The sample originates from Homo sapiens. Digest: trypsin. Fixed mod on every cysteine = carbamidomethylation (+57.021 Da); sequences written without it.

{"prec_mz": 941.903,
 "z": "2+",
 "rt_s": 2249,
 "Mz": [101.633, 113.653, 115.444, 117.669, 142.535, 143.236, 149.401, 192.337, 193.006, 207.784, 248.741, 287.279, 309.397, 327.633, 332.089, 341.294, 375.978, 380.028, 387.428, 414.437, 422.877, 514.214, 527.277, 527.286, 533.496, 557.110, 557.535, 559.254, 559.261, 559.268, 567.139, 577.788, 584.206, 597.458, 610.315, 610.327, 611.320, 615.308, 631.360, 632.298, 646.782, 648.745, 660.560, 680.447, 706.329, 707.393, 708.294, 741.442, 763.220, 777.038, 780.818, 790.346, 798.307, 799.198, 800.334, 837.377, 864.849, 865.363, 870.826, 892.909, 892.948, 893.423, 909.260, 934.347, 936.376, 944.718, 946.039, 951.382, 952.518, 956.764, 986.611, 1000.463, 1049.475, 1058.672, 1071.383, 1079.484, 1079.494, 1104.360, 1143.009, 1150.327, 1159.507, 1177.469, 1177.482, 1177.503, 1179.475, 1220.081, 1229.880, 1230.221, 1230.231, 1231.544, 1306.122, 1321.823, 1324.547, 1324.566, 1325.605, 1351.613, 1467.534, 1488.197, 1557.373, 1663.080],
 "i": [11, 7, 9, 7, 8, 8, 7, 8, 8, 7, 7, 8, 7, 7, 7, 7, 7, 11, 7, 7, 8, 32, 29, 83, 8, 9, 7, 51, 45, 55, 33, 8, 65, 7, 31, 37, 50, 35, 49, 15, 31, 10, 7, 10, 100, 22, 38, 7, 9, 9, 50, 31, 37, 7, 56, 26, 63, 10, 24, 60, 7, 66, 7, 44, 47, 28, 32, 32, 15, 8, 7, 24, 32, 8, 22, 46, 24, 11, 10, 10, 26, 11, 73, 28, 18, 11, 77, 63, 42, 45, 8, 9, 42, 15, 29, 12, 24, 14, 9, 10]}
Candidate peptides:
1) GVELCFPENET[Phospho]PPEGK: 0.90
Chemical formula: C78H120N19O31PS
Matched intensity: 25%
Cleavages seen: 5 of 15
Taxon: Homo sapiens
Precursor neutral mass: 1881.791 Da
Matched peaks:
* 527.286 = y5
* 559.254 = b5
* 610.315 = y6-H3PO4
* 706.329 = b6
* 708.294 = y6
* 892.909 = p-H3PO4²⁺
* 934.347 = y8-NH3
* 951.382 = y8
* 1079.494 = y10-H3PO4
* 1177.482 = y10
* 1324.547 = y11
* 1467.534 = y12-NH3